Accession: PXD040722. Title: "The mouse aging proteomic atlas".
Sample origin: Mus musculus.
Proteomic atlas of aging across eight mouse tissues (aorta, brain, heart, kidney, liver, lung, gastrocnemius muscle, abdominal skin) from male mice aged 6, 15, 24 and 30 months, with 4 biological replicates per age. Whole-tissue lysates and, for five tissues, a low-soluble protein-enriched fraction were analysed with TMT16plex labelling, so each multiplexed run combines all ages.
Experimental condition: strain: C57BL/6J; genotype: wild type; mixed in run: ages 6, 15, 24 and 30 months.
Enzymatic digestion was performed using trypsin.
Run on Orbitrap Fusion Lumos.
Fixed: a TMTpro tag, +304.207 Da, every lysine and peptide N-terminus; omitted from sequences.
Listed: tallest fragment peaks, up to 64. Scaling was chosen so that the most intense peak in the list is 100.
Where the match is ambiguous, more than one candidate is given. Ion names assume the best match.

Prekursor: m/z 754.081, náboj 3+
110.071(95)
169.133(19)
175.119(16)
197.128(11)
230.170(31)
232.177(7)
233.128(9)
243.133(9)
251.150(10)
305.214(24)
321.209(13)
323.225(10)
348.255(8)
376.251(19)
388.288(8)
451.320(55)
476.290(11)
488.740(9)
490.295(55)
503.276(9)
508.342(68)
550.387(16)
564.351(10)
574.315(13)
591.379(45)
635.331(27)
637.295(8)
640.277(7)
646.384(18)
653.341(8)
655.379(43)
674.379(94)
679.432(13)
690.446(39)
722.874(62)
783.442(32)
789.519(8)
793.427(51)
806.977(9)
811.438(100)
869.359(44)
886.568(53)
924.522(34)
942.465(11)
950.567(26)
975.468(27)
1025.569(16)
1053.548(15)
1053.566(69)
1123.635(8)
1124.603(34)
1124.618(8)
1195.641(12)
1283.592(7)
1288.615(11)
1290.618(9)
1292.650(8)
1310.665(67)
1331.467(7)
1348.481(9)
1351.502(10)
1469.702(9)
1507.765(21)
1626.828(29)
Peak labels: 110.071 is immonium H, 169.133 is int(PV-CO), 197.128 is int(PV), 243.133 is int(LE), 251.150 is int(HL), 305.214 is whole tag, 348.255 is a1, 376.251 is b1, 451.320 is y1, 490.295 is b2, 508.342 is y2, 591.379 is y3-CH4SO, 646.384 is a4, 655.379 is y3, 674.379 is b4, 690.446 is y4-CH4SO, 783.442 is a5, 789.519 is y5-CH4SO, 793.427 is b5-H2O, 811.438 is b5, 886.568 is y6-CH4SO, 924.522 is b6, 950.567 is y6, 1025.569 is a7, 1053.566 is b7, 1124.603 is b8, 1195.641 is b9, 1292.650 is b10-H2O, 1310.665 is b10
Plausible peptides:
  ANPSHLEAADPVVM[+15.9949]GK (confidence 99%)
Modifications: oxidation on M14
Chemical formula: C86[13C]14H164N22[15N]4O30S
Organism: Mus musculus
Neutral mass: 2259.221 Da
Specificity: one end was not made by the enzyme